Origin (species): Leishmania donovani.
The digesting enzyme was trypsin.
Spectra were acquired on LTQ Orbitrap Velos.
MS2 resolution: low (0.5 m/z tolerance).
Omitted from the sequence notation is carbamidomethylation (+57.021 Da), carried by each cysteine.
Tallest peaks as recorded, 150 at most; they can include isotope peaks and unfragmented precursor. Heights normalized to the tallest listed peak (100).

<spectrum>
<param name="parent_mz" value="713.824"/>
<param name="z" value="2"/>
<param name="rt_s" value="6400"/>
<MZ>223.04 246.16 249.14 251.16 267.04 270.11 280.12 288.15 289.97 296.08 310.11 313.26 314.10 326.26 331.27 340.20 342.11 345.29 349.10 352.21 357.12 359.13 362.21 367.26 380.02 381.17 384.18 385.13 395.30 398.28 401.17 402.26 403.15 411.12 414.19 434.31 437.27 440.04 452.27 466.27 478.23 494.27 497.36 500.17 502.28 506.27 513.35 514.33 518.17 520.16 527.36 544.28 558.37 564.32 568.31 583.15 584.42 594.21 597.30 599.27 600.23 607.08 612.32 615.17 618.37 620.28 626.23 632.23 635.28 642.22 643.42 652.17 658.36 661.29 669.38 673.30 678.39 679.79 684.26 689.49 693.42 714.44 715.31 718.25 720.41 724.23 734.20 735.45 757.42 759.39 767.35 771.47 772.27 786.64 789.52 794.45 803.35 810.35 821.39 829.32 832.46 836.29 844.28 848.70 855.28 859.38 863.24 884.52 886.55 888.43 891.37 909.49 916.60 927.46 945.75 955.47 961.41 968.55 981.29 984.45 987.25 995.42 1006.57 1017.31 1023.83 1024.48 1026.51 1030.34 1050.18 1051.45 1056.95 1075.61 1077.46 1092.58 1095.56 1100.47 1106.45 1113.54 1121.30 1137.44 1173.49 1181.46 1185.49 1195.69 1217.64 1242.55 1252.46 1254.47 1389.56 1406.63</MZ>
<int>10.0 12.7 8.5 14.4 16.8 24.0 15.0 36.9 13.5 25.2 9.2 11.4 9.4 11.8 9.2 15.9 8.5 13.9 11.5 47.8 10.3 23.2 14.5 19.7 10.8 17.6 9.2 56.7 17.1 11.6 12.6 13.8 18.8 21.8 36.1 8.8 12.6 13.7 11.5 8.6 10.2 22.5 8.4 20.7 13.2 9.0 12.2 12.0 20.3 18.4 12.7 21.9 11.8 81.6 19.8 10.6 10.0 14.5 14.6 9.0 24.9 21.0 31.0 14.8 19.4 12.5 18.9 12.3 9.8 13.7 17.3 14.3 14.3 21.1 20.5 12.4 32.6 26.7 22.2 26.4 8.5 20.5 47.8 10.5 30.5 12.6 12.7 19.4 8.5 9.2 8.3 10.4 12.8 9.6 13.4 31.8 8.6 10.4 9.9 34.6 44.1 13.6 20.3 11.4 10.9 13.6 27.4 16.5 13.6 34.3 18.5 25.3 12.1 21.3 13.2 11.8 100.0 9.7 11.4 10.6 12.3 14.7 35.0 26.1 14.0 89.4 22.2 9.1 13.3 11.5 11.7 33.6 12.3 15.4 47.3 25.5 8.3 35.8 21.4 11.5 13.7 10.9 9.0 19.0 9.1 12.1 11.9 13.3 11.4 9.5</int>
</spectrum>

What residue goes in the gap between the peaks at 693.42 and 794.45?
Taking the difference yields 101.03, in agreement with threonine (T), residue mass 101.05.

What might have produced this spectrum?
DDTADDTEYILR
Certainty: 99%

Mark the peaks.
288.15 is y2, 401.17 is y3, 564.32 is y4, 693.42 is y5, 794.45 is y6, 909.49 is y7, 1024.48 is y8, 1095.56 is y9, 403.15 is b4, 518.17 is b5, 734.20 is b7, 863.24 is b8, 1252.46 is b11, 1077.46 is y9-18, 385.13 is b4-18, 500.17 is b5-18, 615.17 is b6-18

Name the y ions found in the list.
y2, y3, y4, y5, y6, y7, y8 and y9.

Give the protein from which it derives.
D-aminoacyl-tRNA deacylase (CGC20_28535, A0A3S7XAZ2), residues 36 to 47.